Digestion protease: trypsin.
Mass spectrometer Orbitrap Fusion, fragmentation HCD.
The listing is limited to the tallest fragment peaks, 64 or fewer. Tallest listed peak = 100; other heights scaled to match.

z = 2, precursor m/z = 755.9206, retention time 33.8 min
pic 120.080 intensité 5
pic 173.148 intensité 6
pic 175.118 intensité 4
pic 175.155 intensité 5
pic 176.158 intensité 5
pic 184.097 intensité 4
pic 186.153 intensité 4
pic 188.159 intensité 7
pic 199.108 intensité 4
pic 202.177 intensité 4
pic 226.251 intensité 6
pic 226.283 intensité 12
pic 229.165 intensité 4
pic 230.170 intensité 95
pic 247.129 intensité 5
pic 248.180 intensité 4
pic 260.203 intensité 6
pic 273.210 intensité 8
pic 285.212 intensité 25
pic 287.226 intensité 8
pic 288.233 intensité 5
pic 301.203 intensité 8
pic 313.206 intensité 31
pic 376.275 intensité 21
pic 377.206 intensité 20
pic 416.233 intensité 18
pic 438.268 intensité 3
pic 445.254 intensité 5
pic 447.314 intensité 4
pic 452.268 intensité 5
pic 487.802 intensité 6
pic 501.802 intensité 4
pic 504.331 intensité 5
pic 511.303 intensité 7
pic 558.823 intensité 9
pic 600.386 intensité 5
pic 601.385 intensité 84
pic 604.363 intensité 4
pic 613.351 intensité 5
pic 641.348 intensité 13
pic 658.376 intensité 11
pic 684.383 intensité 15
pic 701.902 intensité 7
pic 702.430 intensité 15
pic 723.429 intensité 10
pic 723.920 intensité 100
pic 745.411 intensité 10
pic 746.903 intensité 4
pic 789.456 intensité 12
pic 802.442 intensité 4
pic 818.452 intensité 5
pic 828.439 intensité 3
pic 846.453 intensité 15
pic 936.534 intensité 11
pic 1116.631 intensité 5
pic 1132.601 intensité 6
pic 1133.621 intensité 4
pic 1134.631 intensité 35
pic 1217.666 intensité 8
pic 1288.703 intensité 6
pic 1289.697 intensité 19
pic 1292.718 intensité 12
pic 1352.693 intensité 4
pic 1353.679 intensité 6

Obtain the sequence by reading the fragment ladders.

Precursor m/z = 755.9206, charge = 2+, neutral mass = 1509.827 Da.

y-ion series, C-terminus onward, starting at 19.018 (water plus a proton):
y1 376.275: +357.257 = K(+229.16)
y2 447.314: +71.039 = A
y3 504.331: +57.017 = G
y4 601.385: +97.054 = P
y5 702.430: +101.045 = T
y6 789.456: +87.026 = S
y7 936.534: +147.078 = F
y9 1134.631: +198.097 = a mass that would fit P + T
How far from the last y ion to MH+? 376.20 = M(+15.99) with the terminal +229.16

Partial sequence: (tmt)-M(ox)(198.097 Da)FSTPGAK(tmt).

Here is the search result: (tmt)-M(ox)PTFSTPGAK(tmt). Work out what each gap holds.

PT accounts for the 198.097 gap (calc. 198.100).
Peptide mass: 1509.827 Da (calculated).

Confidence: 0.99
Identified fragments:
120.080 → Imm-F
230.170 → cleaved tag
376.275 → y1
377.206 → b1
447.314 → y2
504.331 → y3
511.303 → b3-CH4SO
558.823 → y9-H2O^2
601.385 → y4
658.376 → b4-CH4SO
702.430 → y5
723.920 → prec-CH4SO^2
745.411 → b5-CH4SO
746.903 → prec-H2O^2
789.456 → y6
846.453 → b6-CH4SO
936.534 → y7
1116.631 → y9-H2O
1134.631 → y9